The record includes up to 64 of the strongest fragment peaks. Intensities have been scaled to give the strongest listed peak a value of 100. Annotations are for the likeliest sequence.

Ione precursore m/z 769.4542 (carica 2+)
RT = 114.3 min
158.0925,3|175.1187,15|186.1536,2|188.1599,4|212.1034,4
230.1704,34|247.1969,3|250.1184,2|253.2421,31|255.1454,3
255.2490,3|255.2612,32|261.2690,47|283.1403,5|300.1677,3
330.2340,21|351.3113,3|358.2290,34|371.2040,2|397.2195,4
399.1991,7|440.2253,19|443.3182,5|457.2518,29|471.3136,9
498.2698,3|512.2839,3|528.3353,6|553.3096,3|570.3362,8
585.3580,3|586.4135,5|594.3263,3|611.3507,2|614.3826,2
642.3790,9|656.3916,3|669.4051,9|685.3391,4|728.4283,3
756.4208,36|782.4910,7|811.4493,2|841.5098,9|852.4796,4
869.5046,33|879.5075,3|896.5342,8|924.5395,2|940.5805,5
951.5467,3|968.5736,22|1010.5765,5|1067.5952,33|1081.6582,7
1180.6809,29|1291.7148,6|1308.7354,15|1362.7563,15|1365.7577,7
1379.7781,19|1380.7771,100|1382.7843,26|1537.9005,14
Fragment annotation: 175.1187 y1, 457.2518 y5, 570.3362 y6, 669.4051 y7, 782.4910 y8, 896.5342 y9, 1010.5765 y10, 1067.5952 y11, 1180.6809 y12, 358.2290 b1, 471.3136 b2, 528.3353 b3, 642.3790 b4, 756.4208 b5, 869.5046 b6, 968.5736 b7, 1081.6582 b8, 158.0925 y1-NH3, 440.2253 y5-NH3, 553.3096 y6-NH3, 879.5075 y9-NH3, 852.4796 b6-NH3, 951.5467 b7-NH3, 330.2340 a1, 443.3182 a2, 614.3826 a4, 728.4283 a5, 841.5098 a6, 940.5805 a7, 1537.9005 precursor, 212.1034 internal-PGG, 283.1403 internal-PGGA, 399.1991 internal-IGNN, 230.1704 tag ion
Best candidate: (tmt)-QIGNNLVIPGGAR (0.99)
Formula: C64[13C]4H117N20[15N]O19
Theoretical neutral mass: 1536.8939 Da
Intensity explained: 55%
Bonds covered: 9 of 12
Observed mass: 1536.894 Da
Order not fixed by the main ion series: P9-A12

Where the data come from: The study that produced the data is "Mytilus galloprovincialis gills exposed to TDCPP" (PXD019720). The sample originates from Mytilus galloprovincialis. Recorded for this sample: run type: fraction series; material: gills; mixed conditions: control, solvent control (acetone) and TDCPP 10 µg/L at 7 and 28 days; extract: high pH reversed-phase peptide fraction; fraction: fraction 7. Proteins were digested with trypsin. Acquisition was done on LTQ Orbitrap Elite.